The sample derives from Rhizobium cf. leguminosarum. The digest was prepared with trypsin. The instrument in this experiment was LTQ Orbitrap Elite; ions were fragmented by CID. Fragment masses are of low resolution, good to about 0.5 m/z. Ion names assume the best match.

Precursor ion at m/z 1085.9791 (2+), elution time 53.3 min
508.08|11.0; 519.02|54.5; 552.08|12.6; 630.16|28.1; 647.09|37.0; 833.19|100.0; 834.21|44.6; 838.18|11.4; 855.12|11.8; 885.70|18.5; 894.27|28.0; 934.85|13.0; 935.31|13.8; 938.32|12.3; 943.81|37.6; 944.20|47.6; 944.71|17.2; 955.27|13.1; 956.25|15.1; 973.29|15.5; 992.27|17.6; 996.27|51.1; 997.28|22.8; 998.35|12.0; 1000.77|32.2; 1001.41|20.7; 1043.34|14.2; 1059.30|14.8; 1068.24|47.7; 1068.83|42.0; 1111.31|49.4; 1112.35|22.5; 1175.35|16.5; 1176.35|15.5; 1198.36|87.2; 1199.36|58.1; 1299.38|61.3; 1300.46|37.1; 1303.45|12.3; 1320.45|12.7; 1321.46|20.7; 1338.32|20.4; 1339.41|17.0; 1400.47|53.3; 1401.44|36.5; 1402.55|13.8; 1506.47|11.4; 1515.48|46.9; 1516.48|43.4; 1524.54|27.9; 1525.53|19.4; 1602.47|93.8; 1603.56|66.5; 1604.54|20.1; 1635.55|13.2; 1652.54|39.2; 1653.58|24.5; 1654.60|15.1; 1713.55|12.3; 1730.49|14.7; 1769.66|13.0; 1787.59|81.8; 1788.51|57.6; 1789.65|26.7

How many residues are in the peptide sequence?
Length: 20 residues.

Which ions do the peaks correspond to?
- y5, 519.02
- b6-NH3, 552.08
- y6-NH3, 630.16
- y6, 647.09
- y7, 833.19
- y7 13C, 834.21
- y16(2+), 894.27
- y17-H2O(2+), 934.85
- y17(2+), 944.20
- b10-H2O, 955.27
- b10-NH3, 956.25
- b10, 973.29
- y8, 996.27
- y8 13C, 997.28
- y18(2+), 1000.77
- b11-NH3, 1043.34
- y9, 1111.31
- y9 13C, 1112.35
- b12, 1175.35
- y10, 1198.36
- y10 13C, 1199.36
- y11, 1299.38
- y11 13C, 1300.46
- b13-H2O, 1320.45
- b13-NH3, 1321.46
- b13, 1338.32
- b13 13C, 1339.41
- y12, 1400.47
- y12 13C, 1401.44
- b14-H2O, 1506.47
- y13, 1515.48
- y13 13C, 1516.48
- b14, 1524.54
- b14 13C, 1525.53
- y14, 1602.47
- y14 13C, 1603.56
- b15-NH3, 1635.55
- b15, 1652.54
- b15 13C, 1653.58
- y15-NH3, 1713.55
- y15, 1730.49
- y16-H2O, 1769.66
- y16, 1787.59
- y16 13C, 1788.51

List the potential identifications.
GLNVGQSDTTSDYWQGDEAK, 99%

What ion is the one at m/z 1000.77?
For m/z 1000.77, the assignment is y18(2+): the last 18 residues (NVGQSDTTSDYWQGDEAK), charge 2+.

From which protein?
Uncharacterized protein (ELI03_11335, A0A4Q8Y859, Rhizobium leguminosarum), residues 120 to 139 (other genes whose proteins hold it: 2).

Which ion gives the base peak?
The peak at m/z 833.19 is the ion y7, which here means the last 7 residues (WQGDEAK), charge 1+.